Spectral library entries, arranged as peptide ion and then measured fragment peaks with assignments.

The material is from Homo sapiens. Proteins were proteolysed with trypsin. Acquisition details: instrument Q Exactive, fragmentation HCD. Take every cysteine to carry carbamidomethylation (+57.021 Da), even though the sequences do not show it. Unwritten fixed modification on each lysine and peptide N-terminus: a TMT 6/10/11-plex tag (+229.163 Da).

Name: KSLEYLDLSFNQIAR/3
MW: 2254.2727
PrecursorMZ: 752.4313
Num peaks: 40
120.081 18 immonium F
136.076 16 immonium Y
175.119 37 y1
212.103 11
230.170 64 cleaved tag
248.181 19
297.682 12
309.156 10
323.736 11
337.734 19 b2++
376.276 19
380.278 34
394.275 16 b3++
411.737 11
432.312 11
444.799 38
458.797 94 b4++
481.272 25
526.331 27
540.329 39 b5++
594.356 13
596.871 11 b6++
601.342 11 y5
654.384 100 b7++
710.927 15 b8++
745.435 20 b9-H2O++
748.411 16 y6
754.444 17 b9++
761.471 11
822.468 23
835.443 32 y7
900.515 25
916.587 13 b4
948.527 47 y8
1050.585 29
1063.552 36 y9
1152.646 17
1176.638 15 y10
1339.700 16 y11
1945.049 12
Chance of being right: 99%

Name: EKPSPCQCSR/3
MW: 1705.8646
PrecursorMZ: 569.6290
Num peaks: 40
133.043 4 immonium C(cam)
158.092 6 y1-NH3
175.119 17 y1
176.160 4
188.160 8
230.170 51 cleaved tag
262.151 8 y2
331.218 13 a1
344.742 38
358.739 18 b2++
359.213 16 b1
386.150 7 PCQ internal
407.265 7 b3++
436.784 18
441.775 9 b4-H2O++
450.782 34 b4++
533.818 9
539.292 7
558.344 10
559.345 11
565.326 12
579.323 16 b6++
587.836 6
643.851 6
674.835 13 y9++
677.863 6
710.273 8 y5
739.358 4
766.367 8
766.865 9
774.877 82
775.376 100
789.876 4
790.297 6 y6-NH3
807.322 24 y6
894.355 6 y7
991.409 50 y8
1190.536 6
1390.621 23
1392.614 18
Chance of being right: 99%

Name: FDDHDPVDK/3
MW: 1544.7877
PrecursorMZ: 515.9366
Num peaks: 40
136.076 6
169.133 17
175.119 11
181.097 8
185.165 20
213.160 17
230.170 79 cleaved tag
248.181 35
253.093 11 DH internal
293.184 23
317.202 9
349.677 9
358.682 29
365.238 7
372.679 20 b4++
376.276 65 y1
377.239 10 b1
394.200 8
421.187 6 b5-H2O++
430.192 29 b5++
448.275 20
490.321 12
491.302 54 y2
492.265 21 b2
496.809 10
505.319 7
528.334 8
535.308 8
549.287 13
565.340 8
590.371 23 y3
605.346 20
607.292 100 b3
620.322 9
687.424 35 y4
704.413 6
749.367 17
817.317 6
817.496 6
859.381 15 b5
Chance of being right: 99%

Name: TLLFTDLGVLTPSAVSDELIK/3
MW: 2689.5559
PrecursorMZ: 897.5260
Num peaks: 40
120.081 8 immonium F
167.081 10 PS-H2O internal
185.092 7 PS internal
215.139 12 LT internal
217.082 6 TD internal
230.170 25 cleaved tag
238.118 15 PSA-H2O internal
256.129 19 PSA internal
327.202 11
331.218 10 b1
355.197 8 PSAV internal
376.275 74 y1
394.249 10
444.301 22 b2
451.762 11
489.359 40 y2
517.310 7
545.820 13
557.385 51 b3
602.444 21 y3
704.454 34 b4
731.486 23 y4
805.501 14 b5
846.513 13 y5
920.528 100 b6
924.407 6
933.545 40 y6
944.632 5
1032.614 15 y7
1033.614 26 b7
1090.634 86 b8
1103.650 6 y8
1161.708 8 a9
1167.536 6
1189.702 30 b9
1287.734 40 y10
1302.789 9 b10
1388.788 6 y11
1508.732 5
1509.733 6
Chance of being right: 99%

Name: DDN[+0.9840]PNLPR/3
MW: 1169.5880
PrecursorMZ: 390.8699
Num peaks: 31
121.028 1
149.023 100
157.125 2
158.093 1 y1-NH3
167.034 6
175.119 5 y1
212.103 1
224.642 3
230.170 6 cleaved tag
234.477 2
243.489 2
248.180 2
253.165 2
253.499 2
255.145 3 y2-NH3
272.171 6 y2
280.165 1
281.183 2
345.196 2 b1
376.275 3
379.244 3
385.255 3 y3
388.239 1
460.224 8 b2
482.272 3 y4-NH3
499.298 3 y4
503.266 2
557.240 1 b3-H2O
575.251 10 b3
579.325 1 y5-NH3
786.342 1 b5
Chance of being right: 99%

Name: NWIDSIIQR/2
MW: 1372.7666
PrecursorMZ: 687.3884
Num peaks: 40
120.081 13
158.092 10 y1-NH3
159.092 8 immonium W
173.150 7
175.119 58 y1
186.153 8
230.170 68 cleaved tag
242.150 9 IQ internal
248.181 32
268.140 11
269.124 8
286.151 21 y2-NH3
298.140 7
303.178 9 y2
316.218 13 a1
344.213 50 b1
376.276 23
382.208 7
399.235 9 y3-NH3
416.261 9 y3
489.360 7
502.297 22 a2
530.292 35 b2
586.412 16
616.378 100 y5
643.376 15 b3
678.878 12 prec-NH3++
731.405 16 y6
758.403 68 b4
827.424 19 b5-H2O
844.492 14 y7
845.434 53 b5
930.526 12 a6
940.509 14 b6-H2O
958.518 27 b6
1030.568 21 y8
1071.605 9 b7
1144.611 11
1215.648 49
1219.654 59
Chance of being right: 99%